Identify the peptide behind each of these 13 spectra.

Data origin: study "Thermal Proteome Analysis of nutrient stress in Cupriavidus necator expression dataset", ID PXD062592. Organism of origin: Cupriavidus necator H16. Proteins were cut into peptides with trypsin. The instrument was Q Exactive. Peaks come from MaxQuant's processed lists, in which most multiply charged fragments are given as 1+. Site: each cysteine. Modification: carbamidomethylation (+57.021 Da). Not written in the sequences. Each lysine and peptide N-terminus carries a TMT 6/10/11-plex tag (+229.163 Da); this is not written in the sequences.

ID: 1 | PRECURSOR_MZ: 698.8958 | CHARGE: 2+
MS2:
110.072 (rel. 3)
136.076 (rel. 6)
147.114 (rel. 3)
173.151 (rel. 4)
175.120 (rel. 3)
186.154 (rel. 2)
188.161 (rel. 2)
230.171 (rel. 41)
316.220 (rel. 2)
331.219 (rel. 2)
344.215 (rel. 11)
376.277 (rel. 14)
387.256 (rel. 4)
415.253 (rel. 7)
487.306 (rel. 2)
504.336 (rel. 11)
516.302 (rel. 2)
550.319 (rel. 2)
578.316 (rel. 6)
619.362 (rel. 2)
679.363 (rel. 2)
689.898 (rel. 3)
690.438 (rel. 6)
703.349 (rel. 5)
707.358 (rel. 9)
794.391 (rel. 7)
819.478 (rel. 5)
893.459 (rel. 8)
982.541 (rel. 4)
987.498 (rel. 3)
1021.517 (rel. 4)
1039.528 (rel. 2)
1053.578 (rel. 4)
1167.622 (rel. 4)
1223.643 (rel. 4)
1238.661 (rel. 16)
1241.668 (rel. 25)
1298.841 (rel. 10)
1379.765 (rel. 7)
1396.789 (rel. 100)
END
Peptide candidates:
* TGQYVDAGK: very high
Mods: only the fixed ones; Intensity explained: 55%; Bonds covered: 6 of 8; From protein: 3-hydroxyacyl-CoA dehydrogenase/enoyl-CoA hydratase family protein (H16_A0461, Q0KEG0); Protein positions: 306-314
Peak identities: 136.076 immonium Y, 230.171 intact tag, 331.219 b1, 376.277 y1, 487.306 y3-NH3, 504.336 y3, 516.302 b3, 619.362 y4, 679.363 b4, 689.898 parent-H2O^2+, 893.459 b6, 1021.517 b8, 1396.789 parent

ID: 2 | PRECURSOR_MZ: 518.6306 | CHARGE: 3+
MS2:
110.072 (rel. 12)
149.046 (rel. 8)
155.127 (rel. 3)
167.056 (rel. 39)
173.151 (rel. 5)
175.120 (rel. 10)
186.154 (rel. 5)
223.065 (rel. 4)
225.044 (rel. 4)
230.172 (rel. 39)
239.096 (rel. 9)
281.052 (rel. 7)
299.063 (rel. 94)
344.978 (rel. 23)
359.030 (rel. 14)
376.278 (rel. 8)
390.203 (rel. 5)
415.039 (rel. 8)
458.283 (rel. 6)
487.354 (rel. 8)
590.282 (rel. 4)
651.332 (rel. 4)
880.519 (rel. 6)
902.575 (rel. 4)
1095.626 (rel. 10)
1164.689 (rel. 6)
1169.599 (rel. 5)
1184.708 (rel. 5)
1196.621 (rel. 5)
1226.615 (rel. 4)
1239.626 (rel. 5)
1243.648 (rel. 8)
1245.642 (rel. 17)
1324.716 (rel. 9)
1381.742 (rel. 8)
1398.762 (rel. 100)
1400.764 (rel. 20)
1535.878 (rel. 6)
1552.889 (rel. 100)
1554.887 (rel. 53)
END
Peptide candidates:
* CAEACKK: high
Mods: only the fixed ones; Intensity explained: 9%; Bonds covered: 3 of 6; From protein: Biotin carboxylase (accC2, Q0K6X4); Protein positions: 260-266
Peak identities: 230.172 intact tag, 376.278 y1, 390.203 b1, 590.282 b3, 1164.689 y6

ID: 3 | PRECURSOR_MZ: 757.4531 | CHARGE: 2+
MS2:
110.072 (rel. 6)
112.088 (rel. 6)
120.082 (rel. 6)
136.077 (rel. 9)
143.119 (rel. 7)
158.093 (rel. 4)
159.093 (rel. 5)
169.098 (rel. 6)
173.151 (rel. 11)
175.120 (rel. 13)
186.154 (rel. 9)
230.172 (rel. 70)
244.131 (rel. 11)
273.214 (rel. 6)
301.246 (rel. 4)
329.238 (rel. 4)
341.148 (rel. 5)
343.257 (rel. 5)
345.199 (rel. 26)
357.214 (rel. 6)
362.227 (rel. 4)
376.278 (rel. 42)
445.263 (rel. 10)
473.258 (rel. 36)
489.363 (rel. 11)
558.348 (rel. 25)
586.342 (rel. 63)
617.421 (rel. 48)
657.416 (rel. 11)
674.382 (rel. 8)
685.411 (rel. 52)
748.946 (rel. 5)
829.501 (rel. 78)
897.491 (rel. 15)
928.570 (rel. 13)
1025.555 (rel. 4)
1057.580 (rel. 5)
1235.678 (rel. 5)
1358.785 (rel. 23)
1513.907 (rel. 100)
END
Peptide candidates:
* DQLVPDGALK: very high
Mods: only the fixed ones; Intensity explained: 79%; Bonds covered: 7 of 9; From protein: Malic enzyme (NAD-binding) (maeA, Q0K6Z3); Protein positions: 696-705
Peak identities: 230.172 intact tag, 341.148 int PDGA, 345.199 b1, 376.278 y1, 445.263 a2, 473.258 b2, 489.363 y2, 558.348 a3, 586.342 b3, 617.421 y4, 657.416 a4, 685.411 b4, 748.946 parent-NH3^2+, 829.501 y6, 897.491 b6, 928.570 y7, 1025.555 b8, 1513.907 parent

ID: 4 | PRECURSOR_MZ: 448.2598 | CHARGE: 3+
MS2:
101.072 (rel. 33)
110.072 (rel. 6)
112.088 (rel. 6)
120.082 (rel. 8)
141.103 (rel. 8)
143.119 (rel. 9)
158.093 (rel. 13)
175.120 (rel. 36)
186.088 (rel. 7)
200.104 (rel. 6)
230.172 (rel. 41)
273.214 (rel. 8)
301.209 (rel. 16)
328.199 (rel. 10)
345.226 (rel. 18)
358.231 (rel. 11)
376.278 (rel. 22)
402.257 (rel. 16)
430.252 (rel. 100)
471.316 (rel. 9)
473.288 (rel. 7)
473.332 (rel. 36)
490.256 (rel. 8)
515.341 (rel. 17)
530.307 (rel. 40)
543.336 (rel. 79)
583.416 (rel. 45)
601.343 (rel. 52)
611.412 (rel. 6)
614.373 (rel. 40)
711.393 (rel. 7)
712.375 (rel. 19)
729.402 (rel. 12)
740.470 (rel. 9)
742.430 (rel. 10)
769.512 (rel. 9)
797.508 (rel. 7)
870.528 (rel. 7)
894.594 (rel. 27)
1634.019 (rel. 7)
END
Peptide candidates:
* AEIAQAGQGIR: very high
Mods: only the fixed ones; Intensity explained: 71%; Bonds covered: 9 of 10; From protein: D-beta-hydroxybutyrate dehydrogenase (hbdH1, Q9X6U2); Protein positions: 44-54
Peak identities: 101.072 immonium Q, 112.088 immonium R-NH3, 158.093 y1-NH3, 175.120 y1, 186.088 int GQ, 200.104 int AQ, 230.172 intact tag, 273.214 a1, 301.209 b1, 328.199 y3-NH3, 345.226 y3, 402.257 a2, 430.252 b2, 473.288 y4, 515.341 a3, 530.307 y5, 543.336 b3, 601.343 y6, 614.373 b4, 712.375 y7-NH3, 729.402 y7, 742.430 b5

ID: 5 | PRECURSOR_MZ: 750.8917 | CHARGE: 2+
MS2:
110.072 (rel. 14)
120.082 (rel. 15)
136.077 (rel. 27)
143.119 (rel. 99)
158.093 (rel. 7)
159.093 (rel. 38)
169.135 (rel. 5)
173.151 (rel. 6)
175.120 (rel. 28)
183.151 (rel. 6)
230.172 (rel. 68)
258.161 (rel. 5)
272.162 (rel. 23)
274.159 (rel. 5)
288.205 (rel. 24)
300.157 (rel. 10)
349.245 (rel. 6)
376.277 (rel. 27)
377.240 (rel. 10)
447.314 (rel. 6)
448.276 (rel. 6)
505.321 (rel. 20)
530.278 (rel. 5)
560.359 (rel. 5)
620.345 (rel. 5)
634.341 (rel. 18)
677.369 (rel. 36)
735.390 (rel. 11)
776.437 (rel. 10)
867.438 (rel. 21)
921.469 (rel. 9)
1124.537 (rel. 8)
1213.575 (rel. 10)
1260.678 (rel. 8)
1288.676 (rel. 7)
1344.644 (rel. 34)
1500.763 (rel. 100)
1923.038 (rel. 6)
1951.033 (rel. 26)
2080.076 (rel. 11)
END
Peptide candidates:
* FAADTWYEIR: high
Mods: only the fixed ones; Intensity explained: 52%; Bonds covered: 7 of 9; From protein: DUF4115 domain-containing protein (H16_A2365, Q0K961); Protein positions: 250-259
Peak identities: 120.082 immonium F, 136.077 immonium Y, 158.093 y1-NH3, 159.093 immonium W, 175.120 y1, 230.172 intact tag, 288.205 y2, 349.245 a1, 377.240 b1, 448.276 b2, 634.341 b4, 735.390 b5, 867.438 y6, 921.469 b6, 1124.537 y9, 1213.575 b8, 1500.763 parent

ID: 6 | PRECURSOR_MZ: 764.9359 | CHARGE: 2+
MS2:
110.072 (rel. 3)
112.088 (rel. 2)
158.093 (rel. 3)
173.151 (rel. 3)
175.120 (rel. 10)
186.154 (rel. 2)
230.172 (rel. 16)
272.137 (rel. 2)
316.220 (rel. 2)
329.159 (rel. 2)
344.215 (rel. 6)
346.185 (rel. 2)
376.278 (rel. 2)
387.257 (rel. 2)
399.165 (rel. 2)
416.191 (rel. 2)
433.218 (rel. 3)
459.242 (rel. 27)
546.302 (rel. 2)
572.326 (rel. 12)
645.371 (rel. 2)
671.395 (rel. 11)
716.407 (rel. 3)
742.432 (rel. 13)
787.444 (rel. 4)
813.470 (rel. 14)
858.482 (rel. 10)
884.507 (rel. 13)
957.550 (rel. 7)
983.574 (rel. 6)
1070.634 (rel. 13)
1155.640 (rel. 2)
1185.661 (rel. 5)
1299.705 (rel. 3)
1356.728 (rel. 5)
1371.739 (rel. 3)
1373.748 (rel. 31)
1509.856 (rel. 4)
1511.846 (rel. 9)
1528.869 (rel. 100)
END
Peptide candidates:
* NDLVAAAVLSGNR: very high
Mods: only the fixed ones; Intensity explained: 80%; Bonds covered: 11 of 12; From protein: Aconitate hydratase (acnA, Q0K8F1); Protein positions: 523-535
Peak identities: 112.088 immonium R-NH3, 158.093 y1-NH3, 175.120 y1, 230.172 intact tag, 272.137 y2-NH3, 316.220 a1, 329.159 y3-NH3, 344.215 b1, 346.185 y3, 416.191 y4-NH3, 433.218 y4, 459.242 b2, 546.302 y5, 572.326 b3, 645.371 y6, 671.395 b4, 716.407 y7, 742.432 b5, 787.444 y8, 813.470 b6, 858.482 y9, 884.507 b7, 957.550 y10, 983.574 b8, 1070.634 y11, 1185.661 y12, 1528.869 parent

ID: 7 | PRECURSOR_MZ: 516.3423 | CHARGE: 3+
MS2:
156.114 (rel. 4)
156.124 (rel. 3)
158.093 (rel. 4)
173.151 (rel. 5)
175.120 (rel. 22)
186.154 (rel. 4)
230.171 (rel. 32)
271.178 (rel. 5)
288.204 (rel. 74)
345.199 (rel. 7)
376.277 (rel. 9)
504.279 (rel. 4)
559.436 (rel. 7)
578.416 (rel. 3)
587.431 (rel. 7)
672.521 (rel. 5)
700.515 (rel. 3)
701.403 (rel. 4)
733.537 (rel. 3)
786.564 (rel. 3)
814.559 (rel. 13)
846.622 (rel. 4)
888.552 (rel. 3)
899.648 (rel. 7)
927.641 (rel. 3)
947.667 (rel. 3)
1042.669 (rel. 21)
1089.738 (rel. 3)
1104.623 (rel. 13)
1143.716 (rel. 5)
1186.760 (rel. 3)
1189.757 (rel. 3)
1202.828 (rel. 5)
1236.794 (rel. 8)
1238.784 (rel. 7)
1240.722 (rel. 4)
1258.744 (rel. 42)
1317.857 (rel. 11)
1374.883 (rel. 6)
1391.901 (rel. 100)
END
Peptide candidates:
* DLAATIKK: high
Mods: only the fixed ones; Intensity explained: 15%; Bonds covered: 6 of 7
Peak identities: 230.171 intact tag, 345.199 b1, 376.277 y1, 701.403 b5, 733.537 y2, 846.622 y3, 947.667 y4, 1089.738 y6, 1202.828 y7

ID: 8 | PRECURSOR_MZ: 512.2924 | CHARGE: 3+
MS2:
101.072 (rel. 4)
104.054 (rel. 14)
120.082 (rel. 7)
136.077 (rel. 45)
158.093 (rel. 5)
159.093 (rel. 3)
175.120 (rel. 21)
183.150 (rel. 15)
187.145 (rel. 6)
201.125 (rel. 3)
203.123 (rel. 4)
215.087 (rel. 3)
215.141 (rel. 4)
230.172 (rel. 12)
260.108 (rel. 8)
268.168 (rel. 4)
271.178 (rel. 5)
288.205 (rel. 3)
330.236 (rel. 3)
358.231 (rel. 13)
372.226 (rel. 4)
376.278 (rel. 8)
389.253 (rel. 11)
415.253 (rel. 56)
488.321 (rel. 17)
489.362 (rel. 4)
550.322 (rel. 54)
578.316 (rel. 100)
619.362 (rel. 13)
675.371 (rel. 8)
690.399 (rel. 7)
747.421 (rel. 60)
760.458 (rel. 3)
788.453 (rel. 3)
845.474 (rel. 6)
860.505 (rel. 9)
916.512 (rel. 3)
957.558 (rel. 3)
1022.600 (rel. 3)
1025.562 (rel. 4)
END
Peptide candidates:
* QGYPIGAMVTLR: very high
Mods: only the fixed ones; Intensity explained: 91%; Bonds covered: 11 of 11; From protein: Large ribosomal subunit protein uL5 (rplE, Q0K631); Protein positions: 82-93
Peak identities: 101.072 immonium Q, 104.054 immonium M, 136.077 immonium Y, 158.093 y1-NH3, 175.120 y1, 187.145 int TL-CO, 201.125 int VT, 215.141 int TL, 230.172 intact tag, 260.108 int GAM, 268.168 int PIG, 271.178 y2-NH3, 288.205 y2, 330.236 a1, 358.231 b1, 372.226 y3-NH3, 389.253 y3, 415.253 b2, 488.321 y4, 550.322 a3, 578.316 b3, 619.362 y5, 675.371 b4, 690.399 y6, 747.421 y7, 760.458 a5, 788.453 b5, 845.474 b6, 860.505 y8, 916.512 b7, 957.558 y9

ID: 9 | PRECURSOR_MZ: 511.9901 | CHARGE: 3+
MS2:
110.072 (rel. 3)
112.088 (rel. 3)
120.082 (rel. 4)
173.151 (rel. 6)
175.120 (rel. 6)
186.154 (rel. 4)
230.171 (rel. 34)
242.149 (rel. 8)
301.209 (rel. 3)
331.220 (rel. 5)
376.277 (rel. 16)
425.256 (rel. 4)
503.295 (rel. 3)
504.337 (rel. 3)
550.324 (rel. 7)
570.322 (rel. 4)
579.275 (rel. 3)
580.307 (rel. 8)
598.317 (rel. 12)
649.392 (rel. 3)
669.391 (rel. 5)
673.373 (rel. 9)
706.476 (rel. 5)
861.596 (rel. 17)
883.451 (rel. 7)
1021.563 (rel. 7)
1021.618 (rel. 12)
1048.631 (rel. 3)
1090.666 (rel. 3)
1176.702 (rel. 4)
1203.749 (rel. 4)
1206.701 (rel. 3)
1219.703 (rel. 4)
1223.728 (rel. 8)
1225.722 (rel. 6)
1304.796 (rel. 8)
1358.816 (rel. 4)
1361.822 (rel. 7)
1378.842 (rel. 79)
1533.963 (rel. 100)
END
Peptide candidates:
* TLNDKQK: high
Mods: only the fixed ones; Intensity explained: 44%; Bonds covered: 5 of 6; From protein: DUF2059 domain-containing protein (H16_A0790, Q0KDI4); Protein positions: 76-82
Peak identities: 230.171 intact tag, 331.220 b1, 376.277 y1, 504.337 y2, 673.373 b4, 861.596 y3, 1090.666 y5, 1203.749 y6, 1533.963 parent

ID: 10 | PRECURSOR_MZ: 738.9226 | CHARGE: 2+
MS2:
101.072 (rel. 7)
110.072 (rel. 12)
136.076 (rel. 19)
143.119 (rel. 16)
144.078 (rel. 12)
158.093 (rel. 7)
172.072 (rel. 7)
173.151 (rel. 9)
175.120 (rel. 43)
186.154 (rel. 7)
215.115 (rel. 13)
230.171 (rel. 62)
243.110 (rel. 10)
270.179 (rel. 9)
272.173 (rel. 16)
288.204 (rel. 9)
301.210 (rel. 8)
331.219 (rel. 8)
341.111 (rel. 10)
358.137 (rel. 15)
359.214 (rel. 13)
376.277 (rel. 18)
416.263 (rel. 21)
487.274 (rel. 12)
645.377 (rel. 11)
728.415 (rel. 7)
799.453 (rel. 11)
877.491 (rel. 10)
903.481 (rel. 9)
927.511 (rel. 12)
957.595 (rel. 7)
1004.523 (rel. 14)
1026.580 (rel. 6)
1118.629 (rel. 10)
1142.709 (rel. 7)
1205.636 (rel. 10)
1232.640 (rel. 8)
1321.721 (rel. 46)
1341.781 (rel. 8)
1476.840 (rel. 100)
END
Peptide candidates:
* EQIAGAQVYLR: very high
Mods: only the fixed ones; Intensity explained: 53%; Bonds covered: 9 of 10; From protein: ABC transporter permease (H16_B0061, Q0K557); Protein positions: 51-61
Peak identities: 101.072 immonium Q, 136.076 immonium Y, 158.093 y1-NH3, 175.120 y1, 230.171 intact tag, 288.204 y2, 331.219 a1, 359.214 b1, 487.274 b2, 728.415 b5, 799.453 b6, 877.491 y8, 927.511 b7, 1026.580 b8, 1118.629 y10, 1476.840 parent

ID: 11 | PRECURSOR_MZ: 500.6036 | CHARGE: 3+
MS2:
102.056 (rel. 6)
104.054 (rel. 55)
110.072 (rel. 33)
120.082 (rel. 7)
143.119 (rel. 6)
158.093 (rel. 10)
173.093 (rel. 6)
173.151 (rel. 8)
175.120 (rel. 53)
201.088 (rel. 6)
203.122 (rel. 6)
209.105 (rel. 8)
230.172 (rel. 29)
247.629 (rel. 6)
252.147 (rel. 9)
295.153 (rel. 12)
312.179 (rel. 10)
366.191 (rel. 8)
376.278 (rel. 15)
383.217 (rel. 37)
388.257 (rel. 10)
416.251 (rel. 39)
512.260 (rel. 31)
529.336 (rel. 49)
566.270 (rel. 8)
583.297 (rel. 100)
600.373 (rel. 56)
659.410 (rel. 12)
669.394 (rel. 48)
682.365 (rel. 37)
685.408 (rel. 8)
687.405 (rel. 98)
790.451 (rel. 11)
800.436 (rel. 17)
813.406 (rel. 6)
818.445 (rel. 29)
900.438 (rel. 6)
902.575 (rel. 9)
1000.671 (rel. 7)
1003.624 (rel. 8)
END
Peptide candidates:
* WIASMVAEAHR: very high
Mods: only the fixed ones; Intensity explained: 91%; Bonds covered: 10 of 10
Peak identities: 102.056 immonium E, 104.054 immonium M, 110.072 immonium H, 158.093 y1-NH3, 173.093 int AE-CO, 175.120 y1, 201.088 int AE, 209.105 int AH, 230.172 intact tag, 247.629 y4-H2O^2+, 295.153 y2-NH3, 312.179 y2, 366.191 y3-NH3, 383.217 y3, 388.257 a1, 416.251 b1, 512.260 y4, 529.336 b2, 566.270 y5-NH3, 583.297 y5, 600.373 b3, 659.410 a4, 669.394 b4-H2O, 682.365 y6, 687.405 b4, 790.451 a5, 800.436 b5-H2O, 813.406 y7, 818.445 b5, 900.438 y8

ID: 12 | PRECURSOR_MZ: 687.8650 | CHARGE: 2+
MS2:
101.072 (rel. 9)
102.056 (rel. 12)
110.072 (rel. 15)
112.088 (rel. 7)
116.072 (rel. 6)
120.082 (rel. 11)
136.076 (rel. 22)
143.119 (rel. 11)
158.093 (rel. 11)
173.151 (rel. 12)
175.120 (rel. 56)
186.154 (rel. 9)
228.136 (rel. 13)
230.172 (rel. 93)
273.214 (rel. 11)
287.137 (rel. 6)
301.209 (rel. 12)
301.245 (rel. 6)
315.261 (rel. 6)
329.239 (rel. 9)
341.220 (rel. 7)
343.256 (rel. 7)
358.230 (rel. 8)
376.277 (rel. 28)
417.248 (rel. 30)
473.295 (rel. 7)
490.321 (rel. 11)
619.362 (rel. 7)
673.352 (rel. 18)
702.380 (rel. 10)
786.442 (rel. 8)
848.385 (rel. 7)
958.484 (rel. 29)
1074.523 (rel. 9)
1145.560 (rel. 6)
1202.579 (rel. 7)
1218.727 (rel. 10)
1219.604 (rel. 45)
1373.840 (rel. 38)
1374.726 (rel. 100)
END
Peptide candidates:
* AGWELGDIER: very high
Mods: only the fixed ones; Intensity explained: 58%; Bonds covered: 6 of 9; From protein: Acetyl-CoA acetyltransferase (H16_A1713, Q0K0C1); Protein positions: 305-314
Peak identities: 102.056 immonium E, 112.088 immonium R-NH3, 158.093 y1-NH3, 175.120 y1, 230.172 intact tag, 273.214 a1, 287.137 y2-NH3, 301.209 b1, 358.230 b2, 417.248 y3, 673.352 b4, 702.380 y6, 786.442 b5, 958.484 b7, 1074.523 y9, 1374.726 parent

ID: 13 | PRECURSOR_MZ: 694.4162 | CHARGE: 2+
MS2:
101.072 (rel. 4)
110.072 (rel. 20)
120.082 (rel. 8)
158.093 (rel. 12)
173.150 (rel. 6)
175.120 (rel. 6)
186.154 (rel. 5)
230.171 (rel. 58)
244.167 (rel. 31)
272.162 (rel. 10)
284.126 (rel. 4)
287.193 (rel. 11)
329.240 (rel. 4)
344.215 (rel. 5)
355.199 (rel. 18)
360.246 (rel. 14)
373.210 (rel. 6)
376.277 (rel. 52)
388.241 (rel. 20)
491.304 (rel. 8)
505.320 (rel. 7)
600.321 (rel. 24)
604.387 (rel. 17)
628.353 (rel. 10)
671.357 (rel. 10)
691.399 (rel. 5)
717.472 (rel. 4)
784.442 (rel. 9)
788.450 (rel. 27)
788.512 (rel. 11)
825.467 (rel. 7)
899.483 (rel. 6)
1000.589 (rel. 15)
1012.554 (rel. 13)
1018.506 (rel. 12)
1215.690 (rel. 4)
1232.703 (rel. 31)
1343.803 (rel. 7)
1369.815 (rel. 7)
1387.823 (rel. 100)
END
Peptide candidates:
* GTPDAILDK: very high
Mods: only the fixed ones; Intensity explained: 59%; Bonds covered: 7 of 8
Peak identities: 230.171 intact tag, 284.126 int PDA, 287.193 b1, 360.246 a2, 376.277 y1, 388.241 b2, 491.304 y2, 600.321 b4, 604.387 y3, 671.357 b5, 717.472 y4, 784.442 b6, 788.512 y5, 1000.589 y7, 1012.554 b8, 1387.823 parent